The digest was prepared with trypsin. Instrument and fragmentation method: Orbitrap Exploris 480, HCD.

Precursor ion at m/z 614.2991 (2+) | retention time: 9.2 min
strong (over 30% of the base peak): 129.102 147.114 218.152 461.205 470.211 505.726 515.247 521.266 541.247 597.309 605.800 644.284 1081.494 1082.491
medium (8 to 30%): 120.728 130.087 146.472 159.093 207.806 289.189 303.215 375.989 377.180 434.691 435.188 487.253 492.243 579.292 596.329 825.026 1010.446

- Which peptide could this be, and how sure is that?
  {"ADWDRHSAAAK": "98%"}

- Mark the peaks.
  129.102	y1-H2O
130.087	y1-NH3
147.114	y1
159.093	Imm-W
218.152	y2
289.189	y3
434.691	b7²⁺
461.205	b8-H2O²⁺
470.211	b8²⁺
505.726	b9²⁺
521.266	y9²⁺
541.247	b10²⁺
644.284	b5
1010.446	b9
1081.494	b10
1082.491	b10 isotope